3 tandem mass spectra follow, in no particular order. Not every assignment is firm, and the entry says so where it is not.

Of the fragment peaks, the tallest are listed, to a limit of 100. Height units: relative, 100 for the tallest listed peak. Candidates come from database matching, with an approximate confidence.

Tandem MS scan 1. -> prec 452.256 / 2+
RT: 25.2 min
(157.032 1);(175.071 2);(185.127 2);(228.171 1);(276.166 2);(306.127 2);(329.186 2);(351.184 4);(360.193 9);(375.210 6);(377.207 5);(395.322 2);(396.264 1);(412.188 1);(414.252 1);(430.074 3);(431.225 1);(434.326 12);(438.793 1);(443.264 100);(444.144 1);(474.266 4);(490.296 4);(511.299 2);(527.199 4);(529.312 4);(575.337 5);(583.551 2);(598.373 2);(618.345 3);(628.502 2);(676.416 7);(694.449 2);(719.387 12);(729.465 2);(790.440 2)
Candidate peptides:
#1 LATQIAMR (0.99)
Annotation: precursor-H2O 2+ = 443.264, y6 = 719.387, y6 2+ = 360.193, y3 = 377.207, y6-H2O 2+ = 351.184, y4 = 490.296, y5 = 618.345, b2 = 185.127, y7 = 790.440, b6 = 598.373, b4 = 414.252

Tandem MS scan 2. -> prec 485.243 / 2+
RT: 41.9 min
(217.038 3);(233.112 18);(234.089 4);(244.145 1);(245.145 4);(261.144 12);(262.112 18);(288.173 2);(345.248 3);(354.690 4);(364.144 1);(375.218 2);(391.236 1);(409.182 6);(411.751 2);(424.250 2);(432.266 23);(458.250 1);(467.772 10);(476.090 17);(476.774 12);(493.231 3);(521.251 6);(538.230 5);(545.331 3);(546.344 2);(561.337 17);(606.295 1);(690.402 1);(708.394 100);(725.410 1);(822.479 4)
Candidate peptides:
#1 FNFEGSLR (0.90)
Annotation: y6 = 708.394, y4 = 432.266, b2 = 262.112, b3 = 409.182, b4 = 538.230, y6 2+ = 354.690

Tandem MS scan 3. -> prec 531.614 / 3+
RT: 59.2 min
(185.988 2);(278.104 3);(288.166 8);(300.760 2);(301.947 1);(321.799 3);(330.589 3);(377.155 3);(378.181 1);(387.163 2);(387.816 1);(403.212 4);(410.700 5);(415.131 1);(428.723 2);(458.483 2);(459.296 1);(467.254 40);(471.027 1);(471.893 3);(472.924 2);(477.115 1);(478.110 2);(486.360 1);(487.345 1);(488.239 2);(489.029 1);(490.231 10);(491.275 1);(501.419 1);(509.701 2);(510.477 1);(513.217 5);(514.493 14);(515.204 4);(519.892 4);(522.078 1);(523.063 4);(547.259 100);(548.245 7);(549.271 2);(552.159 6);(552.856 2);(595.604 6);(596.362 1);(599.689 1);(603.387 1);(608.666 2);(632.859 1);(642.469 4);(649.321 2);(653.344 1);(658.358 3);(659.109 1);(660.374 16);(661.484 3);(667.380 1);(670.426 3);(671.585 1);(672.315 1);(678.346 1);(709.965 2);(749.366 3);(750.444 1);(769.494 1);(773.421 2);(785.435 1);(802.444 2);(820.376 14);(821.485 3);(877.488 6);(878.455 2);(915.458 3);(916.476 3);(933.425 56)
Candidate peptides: no peptide assigned

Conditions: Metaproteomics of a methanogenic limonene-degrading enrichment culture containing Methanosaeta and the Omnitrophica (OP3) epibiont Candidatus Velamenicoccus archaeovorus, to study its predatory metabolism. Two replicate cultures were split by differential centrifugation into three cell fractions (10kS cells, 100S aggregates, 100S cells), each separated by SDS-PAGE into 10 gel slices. Digested with trypsin. For these measurements the instrument was LTQ Orbitrap Velos and fragmentation was done by CID.